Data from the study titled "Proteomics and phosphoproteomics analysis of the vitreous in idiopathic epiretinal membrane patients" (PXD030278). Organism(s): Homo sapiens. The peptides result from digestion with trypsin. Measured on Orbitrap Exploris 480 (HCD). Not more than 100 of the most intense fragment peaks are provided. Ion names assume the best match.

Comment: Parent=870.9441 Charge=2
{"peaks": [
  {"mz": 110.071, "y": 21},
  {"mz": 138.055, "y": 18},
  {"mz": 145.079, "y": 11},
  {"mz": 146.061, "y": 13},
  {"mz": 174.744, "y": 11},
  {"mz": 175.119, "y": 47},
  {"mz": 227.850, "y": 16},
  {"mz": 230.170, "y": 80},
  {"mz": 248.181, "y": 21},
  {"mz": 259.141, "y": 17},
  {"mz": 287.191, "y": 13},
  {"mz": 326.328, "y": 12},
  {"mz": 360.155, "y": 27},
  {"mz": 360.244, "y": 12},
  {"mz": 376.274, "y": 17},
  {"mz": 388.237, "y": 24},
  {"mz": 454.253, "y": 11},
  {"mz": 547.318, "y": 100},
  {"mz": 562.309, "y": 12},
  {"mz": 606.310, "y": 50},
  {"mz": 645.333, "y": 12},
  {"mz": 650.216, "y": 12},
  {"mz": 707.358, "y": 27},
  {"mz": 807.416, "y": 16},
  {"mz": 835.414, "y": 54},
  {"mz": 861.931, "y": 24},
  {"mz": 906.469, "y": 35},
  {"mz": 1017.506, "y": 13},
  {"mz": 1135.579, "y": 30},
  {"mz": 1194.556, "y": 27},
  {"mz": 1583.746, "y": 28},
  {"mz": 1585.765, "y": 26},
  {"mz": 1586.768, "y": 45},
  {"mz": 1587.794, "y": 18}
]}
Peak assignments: 175.119 is y1 +R; 547.318 is y5; 906.469 is y8 +PFD; 1135.579 is y10 +TQ; 287.191 is b1 +[TMT6plex]-G; 388.237 is b2 +T; 606.310 is b3 +W[Dioxidation]; 707.358 is b4 +T; 835.414 is b5 +Q; 1194.556 is b8 +PFD; 259.141 is y2-NH3; 1017.506 is y9-NH3; 360.244 is a2; 807.416 is a5; 861.931 is parent-H2O++; 360.155 is int. PFD; 230.170 is whole tag
Candidate: [TMT6plex]-GTW[Dioxidation]TQPFDLASTR (0.90)
PTMs: a TMT 6/10/11-plex tag on the N-terminus and dioxidation on W3
Chemical formula: C74[13C]4H118N19[15N]O25
Error: +3.2 ppm
Matched intensity: 66%
Bond coverage: 7 of 12
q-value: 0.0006
Source protein: Corticosteroid-binding globulin (SERPINA6, P08185)
Position in protein: 205-217
Precursor neutral mass: 1739.874 Da
Order not shown by the fragments: P6-D8, L9-T12